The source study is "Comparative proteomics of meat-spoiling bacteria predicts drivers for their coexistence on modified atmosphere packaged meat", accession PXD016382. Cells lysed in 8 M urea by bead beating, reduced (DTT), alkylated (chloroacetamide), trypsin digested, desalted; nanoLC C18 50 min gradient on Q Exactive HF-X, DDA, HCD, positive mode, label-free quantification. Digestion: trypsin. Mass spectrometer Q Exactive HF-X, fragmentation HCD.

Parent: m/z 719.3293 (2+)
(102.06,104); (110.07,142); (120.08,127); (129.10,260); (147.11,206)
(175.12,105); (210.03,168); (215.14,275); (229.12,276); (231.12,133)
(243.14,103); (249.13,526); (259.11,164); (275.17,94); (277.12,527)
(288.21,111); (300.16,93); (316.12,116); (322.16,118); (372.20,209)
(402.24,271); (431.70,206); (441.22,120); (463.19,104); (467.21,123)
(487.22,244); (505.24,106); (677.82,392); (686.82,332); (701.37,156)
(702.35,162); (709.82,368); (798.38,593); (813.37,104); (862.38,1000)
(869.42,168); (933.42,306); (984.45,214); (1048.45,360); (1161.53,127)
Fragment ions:
y1 175.12
y2 322.16
y7 862.38
y7(2+) 431.70
y8 933.42
y8(2+) 467.21
y9 1048.45
y10 1161.53
b2 277.12
b4 505.24
y7-64 798.38
y8-64 869.42
y9-64 984.45
b2-18 259.11
b3-18 372.20
b4-18 487.22
a1 102.06
a2 249.13
int. LD 229.12
int. LDA 300.16
F immonium 120.08
Potential peptides: {"EFLDAPENAEM[Oxidation]R": "almost certain"}
Theoretical neutral mass: 1436.6242 Da
Explained intensity: 61%
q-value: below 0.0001
Observed mass: 1436.644 Da
Order not shown by the fragments: E1-F2, P6-E10